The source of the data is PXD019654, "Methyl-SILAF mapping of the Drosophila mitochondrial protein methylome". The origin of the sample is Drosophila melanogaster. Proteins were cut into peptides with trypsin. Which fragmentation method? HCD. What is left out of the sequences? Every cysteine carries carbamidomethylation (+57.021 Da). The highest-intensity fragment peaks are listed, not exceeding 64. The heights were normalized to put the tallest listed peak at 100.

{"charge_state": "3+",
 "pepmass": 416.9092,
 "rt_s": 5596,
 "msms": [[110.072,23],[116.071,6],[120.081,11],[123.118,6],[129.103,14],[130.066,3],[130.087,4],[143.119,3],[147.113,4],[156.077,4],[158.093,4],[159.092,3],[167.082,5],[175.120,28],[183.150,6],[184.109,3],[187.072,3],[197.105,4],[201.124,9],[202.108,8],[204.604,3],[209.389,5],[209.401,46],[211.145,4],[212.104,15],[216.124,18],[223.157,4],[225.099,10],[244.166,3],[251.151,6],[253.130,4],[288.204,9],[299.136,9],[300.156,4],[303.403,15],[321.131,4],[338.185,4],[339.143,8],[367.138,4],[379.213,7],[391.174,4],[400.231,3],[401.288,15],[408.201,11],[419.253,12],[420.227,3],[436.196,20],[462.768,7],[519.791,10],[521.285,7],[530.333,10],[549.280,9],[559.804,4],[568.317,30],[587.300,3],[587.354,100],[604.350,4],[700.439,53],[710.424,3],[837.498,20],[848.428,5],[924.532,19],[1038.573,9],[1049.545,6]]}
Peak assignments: immonium H (110.07), y1-NH3 (158.09), y1 (175.12), a2 (183.15), internal PN-CO (184.11), internal GE (187.07), internal SH-CO (197.11), b2 (211.15), internal PN (212.10), internal HL-CO (223.16), internal SH (225.10), internal HL (251.15), y2 (288.20), internal PNS (299.14), internal LGE (300.16), internal NSH-H2O (321.13), internal SHL (338.19), internal NSH (339.14), y10(3+) (379.21), y3 (401.29), y7(2+) (419.25), internal PNSH (436.20), y8(2+) (462.77), y9(2+) (519.79), a5 (521.29), y4 (530.33), b5 (549.28), y10-NH3(2+) (559.80), y10(2+) (568.32), y5 (587.35), y6 (700.44), y7 (837.50), b8 (848.43), y8 (924.53), y9 (1038.57)
Call: LPNSHLGELLR
Probability correct: 0.99
Modified residues: none
Molecular formula: C55H93N17O16
Theoretical neutral mass: 1247.6986 Da
Mass error: +5.7 ppm
Intensity explained: 69%
Bond coverage: 10 of 10
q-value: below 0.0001
Protein match: OCIA domain-containing protein 1 (asrij, Q9W1X9)
Residues: 103-113
Species: Drosophila melanogaster